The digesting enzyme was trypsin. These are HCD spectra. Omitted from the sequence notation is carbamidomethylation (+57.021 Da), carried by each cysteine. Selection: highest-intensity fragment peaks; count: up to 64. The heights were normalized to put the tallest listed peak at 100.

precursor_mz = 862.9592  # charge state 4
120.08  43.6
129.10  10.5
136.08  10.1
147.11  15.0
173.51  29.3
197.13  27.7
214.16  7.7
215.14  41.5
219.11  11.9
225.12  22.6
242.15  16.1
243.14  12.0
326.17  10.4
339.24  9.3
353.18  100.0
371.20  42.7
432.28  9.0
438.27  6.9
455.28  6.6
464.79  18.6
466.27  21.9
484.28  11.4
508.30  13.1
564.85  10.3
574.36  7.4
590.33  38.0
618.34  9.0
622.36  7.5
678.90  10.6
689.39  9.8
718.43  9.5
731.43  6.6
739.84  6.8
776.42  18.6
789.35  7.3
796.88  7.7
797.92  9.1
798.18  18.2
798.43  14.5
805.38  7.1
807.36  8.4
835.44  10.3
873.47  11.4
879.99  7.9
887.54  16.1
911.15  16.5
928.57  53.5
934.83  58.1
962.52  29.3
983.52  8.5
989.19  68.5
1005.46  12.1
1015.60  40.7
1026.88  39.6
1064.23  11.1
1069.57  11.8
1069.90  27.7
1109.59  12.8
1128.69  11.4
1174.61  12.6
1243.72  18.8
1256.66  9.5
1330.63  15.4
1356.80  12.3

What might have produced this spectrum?
ELQLYANLRPCNFASDSLLDLSPIKPQFAK
How sure: very strong
Close rivals: -

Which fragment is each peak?
immonium F 120.08, y1-H2O+ 129.10, immonium Y 136.08, y1+ 147.11, internal-LQ-CO 214.16, a2+ 215.14, internal-FA 219.11, b2-H2O+ 225.12, internal-LQ 242.15, b2+ 243.14, internal-PIK 339.24, b3-H2O+ 353.18, b3+ 371.20, internal-ANLR 455.28, y8++ 464.79, b4-H2O+ 466.27, b4+ 484.28, y9++ 508.30, y10++ 564.85, y5+ 590.33, y11++ 622.36, y12++ 678.90, y6+ 718.43, y22+++ 835.44, y16++ 879.99, y24+++ 911.15, y8+ 928.57, y25+++ 934.83, y26+++ 989.19, y9+ 1015.60, y27+++ 1026.88, y28+++ 1069.57, y28+++ isotope 1069.90, y10+ 1128.69, y21++ 1174.61, y11+ 1243.72, y12+ 1356.80

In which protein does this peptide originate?
3-isopropylmalate dehydrogenase (LEU2, P04173), residues 99 to 128.